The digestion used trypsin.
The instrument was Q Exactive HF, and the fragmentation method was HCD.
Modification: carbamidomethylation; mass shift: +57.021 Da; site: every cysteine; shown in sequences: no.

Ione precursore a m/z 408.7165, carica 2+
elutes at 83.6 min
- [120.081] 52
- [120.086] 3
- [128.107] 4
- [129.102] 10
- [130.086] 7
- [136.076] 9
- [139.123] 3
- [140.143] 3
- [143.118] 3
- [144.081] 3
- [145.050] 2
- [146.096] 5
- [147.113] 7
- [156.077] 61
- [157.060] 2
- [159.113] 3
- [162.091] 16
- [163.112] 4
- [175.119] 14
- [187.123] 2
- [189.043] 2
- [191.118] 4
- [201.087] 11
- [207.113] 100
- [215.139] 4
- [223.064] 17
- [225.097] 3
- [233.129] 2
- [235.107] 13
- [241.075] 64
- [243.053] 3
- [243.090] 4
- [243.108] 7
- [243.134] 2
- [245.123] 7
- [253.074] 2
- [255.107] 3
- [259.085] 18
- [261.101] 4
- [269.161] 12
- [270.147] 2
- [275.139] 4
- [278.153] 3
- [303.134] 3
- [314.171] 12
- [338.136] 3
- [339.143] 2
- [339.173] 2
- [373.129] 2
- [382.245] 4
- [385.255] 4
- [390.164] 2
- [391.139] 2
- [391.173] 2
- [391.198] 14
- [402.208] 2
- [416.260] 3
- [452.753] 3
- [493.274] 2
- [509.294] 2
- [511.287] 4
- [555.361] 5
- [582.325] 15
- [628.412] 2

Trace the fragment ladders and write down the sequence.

Since the precursor at m/z 408.7165 has charge 2+, its neutral mass is 815.418 Da.

Series: y; read from: C-terminus; start: water plus a proton (19.018):
y1 156.077: +137.059 = H
y2 269.161: +113.084 = L/I
y3 382.245: +113.084 = L/I
y4 511.287: +129.042 = E
y5 582.325: +71.038 = A
The whole peptide (MH+) lies 234.10 above the last y ion, matching tentatively A + Y, or F + S, or H + P, order unknown

Putting the steps together: {234.10}AELLH. This is not a full sequence. Any L could be I.

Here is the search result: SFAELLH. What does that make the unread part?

SF weighs 234.100, for the gap of 234.10.
Peptide mass: 815.418 Da (calculated).

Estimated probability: 95%
Assigned peaks:
120.081  immonium F
156.077  y1
201.087  AE internal
207.113  a2
215.139  EL-CO internal
235.107  b2
243.134  EL internal
269.161  y2
278.153  a3
314.171  AEL internal
382.245  y3
493.274  y4-H2O
511.287  y4
582.325  y5